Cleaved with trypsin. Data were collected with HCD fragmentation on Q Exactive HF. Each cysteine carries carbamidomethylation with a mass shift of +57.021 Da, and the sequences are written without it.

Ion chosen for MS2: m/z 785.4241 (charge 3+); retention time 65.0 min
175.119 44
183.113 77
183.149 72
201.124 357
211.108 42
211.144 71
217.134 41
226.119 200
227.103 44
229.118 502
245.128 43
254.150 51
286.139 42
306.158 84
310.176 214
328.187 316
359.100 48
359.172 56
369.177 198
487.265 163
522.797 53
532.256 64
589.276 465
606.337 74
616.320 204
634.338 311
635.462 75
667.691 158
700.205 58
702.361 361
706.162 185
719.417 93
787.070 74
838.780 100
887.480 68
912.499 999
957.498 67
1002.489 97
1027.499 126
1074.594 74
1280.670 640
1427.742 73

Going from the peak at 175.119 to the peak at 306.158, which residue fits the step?
The peaks are 131.039 apart, matching methionine (M) with residue mass 131.040.

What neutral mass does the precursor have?
In daltons, 2353.250, from (m/z − 1.00728) × 3.

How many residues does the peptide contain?
The peptide is 21 residues long.

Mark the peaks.
- y1, 175.119
- y2, 306.158
- y4, 532.256
- y5, 589.276
- y6, 702.361
- y8, 912.499
- y12, 1280.670
- y13, 1427.742
- y17++, 957.498
- b2, 229.118
- b3, 328.187
- b9, 1074.594
- y5-H2O++, 286.139
- b2-H2O, 211.108
- b3-H2O, 310.176
- a2, 201.124
- LP-CO internal, 183.149
- LP internal, 211.144
- PF-CO internal, 217.134
- PE internal, 227.103
- PF internal, 245.128
- PGV internal, 254.150
- PFN internal, 359.172
- PGVD internal, 369.177
- PFNK internal, 487.265
- PFNKF internal, 634.338

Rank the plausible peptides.
EVVLPFNKFPGVDPILGPEMR (99%)

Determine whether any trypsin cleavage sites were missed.
Missed cleavage count: 1; located after K8.

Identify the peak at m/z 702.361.
Identity of m/z 702.361: y6 - the last 6 residues (LGPEMR), charge 1+.